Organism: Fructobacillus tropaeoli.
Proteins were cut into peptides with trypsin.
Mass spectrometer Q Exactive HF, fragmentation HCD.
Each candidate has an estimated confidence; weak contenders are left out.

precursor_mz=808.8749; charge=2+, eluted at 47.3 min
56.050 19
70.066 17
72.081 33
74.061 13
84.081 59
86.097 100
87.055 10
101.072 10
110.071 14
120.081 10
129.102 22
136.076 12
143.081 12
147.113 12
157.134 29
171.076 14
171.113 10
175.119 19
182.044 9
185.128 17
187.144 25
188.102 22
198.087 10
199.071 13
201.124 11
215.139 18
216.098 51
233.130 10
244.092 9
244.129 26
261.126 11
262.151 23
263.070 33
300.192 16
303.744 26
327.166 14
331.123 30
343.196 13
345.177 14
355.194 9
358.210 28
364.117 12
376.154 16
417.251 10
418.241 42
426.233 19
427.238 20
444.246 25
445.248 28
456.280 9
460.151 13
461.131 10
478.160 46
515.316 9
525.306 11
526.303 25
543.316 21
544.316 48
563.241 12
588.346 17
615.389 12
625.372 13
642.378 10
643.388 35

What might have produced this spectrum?
NTDM(ox)IMGSYGIGVSR, probability 99%

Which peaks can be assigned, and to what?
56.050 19 unassigned
70.066 17 unassigned
72.081 33 imm V
74.061 13 imm T
84.081 59 unassigned
86.097 100 imm L/I
87.055 10 a1
101.072 10 unassigned
110.071 14 unassigned
120.081 10 unassigned
129.102 22 unassigned
136.076 12 imm Y
143.081 12 unassigned
147.113 12 unassigned
157.134 29 unassigned
171.076 14 unassigned
171.113 10 unassigned
175.119 19 y1
182.044 9 unassigned
185.128 17 unassigned
187.144 25 unassigned
188.102 22 a2
198.087 10 b2-18
199.071 13 b2-17
201.124 11 unassigned
215.139 18 unassigned
216.098 51 b2
233.130 10 unassigned
244.092 9 unassigned
244.129 26 int GVS
261.126 11 unassigned
262.151 23 y2
263.070 33 unassigned
300.192 16 unassigned
303.744 26 unassigned
327.166 14 unassigned
331.123 30 b3
343.196 13 unassigned
345.177 14 unassigned
355.194 9 unassigned
358.210 28 unassigned
364.117 12 int TDM(ox)
376.154 16 int DM(ox)I
417.251 10 unassigned
418.241 42 y4
426.233 19 unassigned
427.238 20 unassigned
444.246 25 unassigned
445.248 28 unassigned
456.280 9 unassigned
460.151 13 b4-18
461.131 10 b4-17
478.160 46 b4
515.316 9 unassigned
525.306 11 unassigned
526.303 25 unassigned
543.316 21 unassigned
544.316 48 unassigned
563.241 12 unassigned
588.346 17 y6
615.389 12 unassigned
625.372 13 unassigned
642.378 10 unassigned
643.388 35 unassigned

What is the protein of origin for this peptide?
Proline--tRNA ligase (proS, A0ABM9MRV8), residues 439 to 453.

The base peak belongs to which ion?
m/z 86.097 is labelled imm L/I, which refers to the immonium ion of leucine or isoleucine.

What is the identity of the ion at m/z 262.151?
The ion at m/z 262.151 is y2, corresponding to the last 2 residues (SR), charge 1+.